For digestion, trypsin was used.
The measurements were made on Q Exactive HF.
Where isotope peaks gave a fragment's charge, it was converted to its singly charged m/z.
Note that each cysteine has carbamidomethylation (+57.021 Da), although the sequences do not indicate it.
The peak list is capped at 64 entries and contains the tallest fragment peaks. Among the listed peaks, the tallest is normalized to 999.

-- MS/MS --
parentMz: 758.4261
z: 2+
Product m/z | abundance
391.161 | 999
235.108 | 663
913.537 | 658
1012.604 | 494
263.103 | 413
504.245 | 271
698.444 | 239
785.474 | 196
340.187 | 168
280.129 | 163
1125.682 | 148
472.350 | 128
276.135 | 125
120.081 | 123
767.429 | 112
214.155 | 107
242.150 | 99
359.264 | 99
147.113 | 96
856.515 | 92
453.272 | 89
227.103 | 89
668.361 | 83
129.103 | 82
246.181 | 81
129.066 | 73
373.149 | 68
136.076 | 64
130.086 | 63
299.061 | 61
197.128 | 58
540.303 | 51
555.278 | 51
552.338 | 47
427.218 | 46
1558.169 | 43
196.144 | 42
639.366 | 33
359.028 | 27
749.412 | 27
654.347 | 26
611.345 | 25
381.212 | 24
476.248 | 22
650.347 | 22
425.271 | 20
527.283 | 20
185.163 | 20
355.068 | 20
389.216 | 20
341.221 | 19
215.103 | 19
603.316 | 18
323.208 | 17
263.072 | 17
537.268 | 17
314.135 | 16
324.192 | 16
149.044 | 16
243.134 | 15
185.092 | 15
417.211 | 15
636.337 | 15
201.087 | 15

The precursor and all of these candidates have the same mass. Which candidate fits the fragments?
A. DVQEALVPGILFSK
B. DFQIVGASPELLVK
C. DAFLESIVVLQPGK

Select B (DFQIVGASPELLVK). Matches among the b and y ions: 3 for A, 14 for B and 1 for C.

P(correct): 99%
Assignments:
b3 391.161
a2 235.108
y9 913.537
y10 1012.604
b2 263.103
b4 504.245
y6 698.444
y7 785.474
int PEL 340.187
y11 1125.682
y4 472.350
int FQ 276.135
immonium F 120.081
int QI-CO 214.155
int QI 242.150
y3 359.264
y1 147.113
y8 856.515
int PELL 453.272
int PE 227.103
y1-H2O 129.103
y2 246.181
int GA 129.066
b3-H2O 373.149
y1-NH3 130.086
int PELLV 552.338
int SPEL 427.218
precursor-H2O(2+) 749.412
a4 476.248
int FQI 389.216
int QIV 341.221
b5 603.316
int SPE 314.135
int EL 243.134
int SP 185.092